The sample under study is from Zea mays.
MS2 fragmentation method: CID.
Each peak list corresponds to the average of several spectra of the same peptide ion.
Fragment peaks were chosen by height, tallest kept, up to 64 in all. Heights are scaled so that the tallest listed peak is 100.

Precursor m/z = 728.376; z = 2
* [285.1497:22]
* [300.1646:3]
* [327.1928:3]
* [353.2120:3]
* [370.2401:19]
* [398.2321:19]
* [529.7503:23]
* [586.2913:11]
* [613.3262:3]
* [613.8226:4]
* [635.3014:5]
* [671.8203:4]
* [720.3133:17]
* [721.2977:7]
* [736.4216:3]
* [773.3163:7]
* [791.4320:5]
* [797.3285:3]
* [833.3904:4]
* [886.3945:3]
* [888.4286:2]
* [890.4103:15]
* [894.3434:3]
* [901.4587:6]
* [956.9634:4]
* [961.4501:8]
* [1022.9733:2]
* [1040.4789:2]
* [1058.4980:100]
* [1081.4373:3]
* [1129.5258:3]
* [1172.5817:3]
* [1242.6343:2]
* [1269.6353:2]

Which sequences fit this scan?
GGVALPAGLSEEEAR
Reliability: near certain, 99%

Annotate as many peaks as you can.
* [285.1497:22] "b4"
* [300.1646:3] "n/a"
* [327.1928:3] "n/a"
* [353.2120:3] "int(ALPA)"
* [370.2401:19] "a5"
* [398.2321:19] "b5"
* [529.7503:23] "y10++"
* [586.2913:11] "y11++"
* [613.3262:3] "n/a"
* [613.8226:4] "n/a"
* [635.3014:5] "n/a"
* [671.8203:4] "n/a"
* [720.3133:17] "y6"
* [721.2977:7] "n/a"
* [736.4216:3] "b9"
* [773.3163:7] "n/a"
* [791.4320:5] "n/a"
* [797.3285:3] "n/a"
* [833.3904:4] "y7"
* [886.3945:3] "n/a"
* [888.4286:2] "n/a"
* [890.4103:15] "y8"
* [894.3434:3] "n/a"
* [901.4587:6] "n/a"
* [956.9634:4] "n/a"
* [961.4501:8] "y9"
* [1022.9733:2] "n/a"
* [1040.4789:2] "y10-H2O"
* [1058.4980:100] "y10"
* [1081.4373:3] "n/a"
* [1129.5258:3] "n/a"
* [1172.5817:3] "n/a"
* [1242.6343:2] "y12"
* [1269.6353:2] "n/a"

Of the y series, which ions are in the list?
y6, y7, y8, y9, y10, y11 and y12.

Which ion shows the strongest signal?
The identity of the m/z 1058.4980 peak is y10: the last 10 residues (PAGLSEEEAR), charge 1+.